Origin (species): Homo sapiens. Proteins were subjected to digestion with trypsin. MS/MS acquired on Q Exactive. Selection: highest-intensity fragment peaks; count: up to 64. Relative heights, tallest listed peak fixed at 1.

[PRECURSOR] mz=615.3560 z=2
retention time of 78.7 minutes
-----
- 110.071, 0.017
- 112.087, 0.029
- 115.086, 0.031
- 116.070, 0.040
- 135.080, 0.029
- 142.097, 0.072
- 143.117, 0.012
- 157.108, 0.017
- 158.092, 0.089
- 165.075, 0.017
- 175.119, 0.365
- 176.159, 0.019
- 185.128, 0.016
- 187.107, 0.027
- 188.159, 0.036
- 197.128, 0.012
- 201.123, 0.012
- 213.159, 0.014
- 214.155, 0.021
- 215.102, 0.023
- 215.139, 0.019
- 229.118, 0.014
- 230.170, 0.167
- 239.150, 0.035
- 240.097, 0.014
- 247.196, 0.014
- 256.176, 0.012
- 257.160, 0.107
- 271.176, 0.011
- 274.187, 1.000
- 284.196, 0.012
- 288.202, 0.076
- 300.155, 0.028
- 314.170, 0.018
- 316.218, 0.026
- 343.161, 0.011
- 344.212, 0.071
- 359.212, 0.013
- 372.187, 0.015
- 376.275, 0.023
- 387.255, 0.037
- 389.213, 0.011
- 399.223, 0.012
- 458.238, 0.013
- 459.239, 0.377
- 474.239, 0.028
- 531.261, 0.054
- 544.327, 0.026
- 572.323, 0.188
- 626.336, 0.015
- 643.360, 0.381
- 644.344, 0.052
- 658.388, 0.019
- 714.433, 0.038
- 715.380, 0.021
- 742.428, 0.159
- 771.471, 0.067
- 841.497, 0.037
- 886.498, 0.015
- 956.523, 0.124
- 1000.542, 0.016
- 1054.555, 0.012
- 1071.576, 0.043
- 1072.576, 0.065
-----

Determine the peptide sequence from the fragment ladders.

The precursor ion at m/z 615.3560 carries charge 2+, so its neutral mass is 1228.697 Da.

y series from the C-terminal end, starting value H2O + H+ (19.018):
y1 175.119: +156.101 = R
y2 274.187: +99.068 = V
y3 389.213: +115.026 = D
y? 658.388: +269.175 = a mass that would fit L/I + R
y? 771.471: +113.083 = L/I
y? 886.498: +115.027 = D
Between the last y ion and the whole peptide (MH+): 343.21 = N with the terminal +229.16

The b ions, taken from the N-terminus, build up from a proton (1.007):
b1 344.212: +343.205 = N with the terminal +229.16
b2 459.239: +115.027 = D
b3 572.323: +113.084 = L/I
b4 643.360: +71.037 = A
b5 742.428: +99.068 = V
b6 841.497: +99.069 = V
b7 956.523: +115.026 = D
How far from the last b ion to MH+ minus water? 255.17 = a mass that would fit R + V

The peptide assignment is (+229.16)-NDLAVVDVR, for which the calculated mass is 1228.698 Da. These steps cannot tell L from I.

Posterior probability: 0.99
Peak annotations:
112.09: R-NH3 immonium
157.11: y1-H2O
158.09: y1-NH3
175.12: y1
185.13: LA internal
187.11: VD-CO internal
201.12: DL-CO internal
215.10: VD internal
229.12: DL internal
230.17: cleaved tag
256.18: y2-H2O
257.16: y2-NH3
274.19: y2
284.20: LAV internal
300.16: DLA internal
314.17: VVD internal
316.22: a1
344.21: b1
372.19: y3-NH3
389.21: y3
399.22: DLAV internal
459.24: b2
544.33: a3
572.32: b3
626.34: b4-NH3
643.36: b4
658.39: y6
714.43: a5
742.43: b5
771.47: y7
841.50: b6
886.50: y8
956.52: b7